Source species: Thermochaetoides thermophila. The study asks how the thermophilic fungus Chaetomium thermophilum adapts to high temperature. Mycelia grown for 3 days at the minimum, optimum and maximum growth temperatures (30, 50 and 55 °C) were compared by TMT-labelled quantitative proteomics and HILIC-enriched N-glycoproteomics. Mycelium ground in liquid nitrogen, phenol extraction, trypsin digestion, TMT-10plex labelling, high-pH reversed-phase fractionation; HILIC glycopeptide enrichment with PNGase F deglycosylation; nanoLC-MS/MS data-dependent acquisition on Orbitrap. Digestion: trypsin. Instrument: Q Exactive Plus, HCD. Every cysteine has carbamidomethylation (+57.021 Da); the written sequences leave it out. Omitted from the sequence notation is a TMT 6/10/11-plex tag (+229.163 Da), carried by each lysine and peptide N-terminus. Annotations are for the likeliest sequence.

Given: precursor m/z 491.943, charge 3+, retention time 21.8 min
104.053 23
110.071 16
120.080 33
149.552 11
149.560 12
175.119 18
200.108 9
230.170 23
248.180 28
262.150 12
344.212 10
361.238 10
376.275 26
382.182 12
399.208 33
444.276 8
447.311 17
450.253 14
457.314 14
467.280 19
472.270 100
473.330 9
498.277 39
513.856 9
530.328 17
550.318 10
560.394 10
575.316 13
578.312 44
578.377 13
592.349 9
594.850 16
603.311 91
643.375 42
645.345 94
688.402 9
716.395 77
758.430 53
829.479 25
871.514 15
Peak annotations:
mz,ion
175.119,y1
262.150,y2
399.208,y3
200.108,y3 2+
498.277,y4
645.345,y5
758.430,y6
871.514,y7
344.212,b1
472.270,b2
603.311,b3
716.395,b4
829.479,b5
382.182,y3-NH3
444.276,a2
575.316,a3
688.402,a4
104.053,imm M
110.071,imm H
120.080,imm F
230.170,tag ion
Sequences that fit:
- NQMLIFVHSR [almost certain, 99%]
PTMs: only the fixed ones
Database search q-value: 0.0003
Protein: RNA helicase (CTHT_0009470, G0S0B9)
Species: Chaetomium thermophilum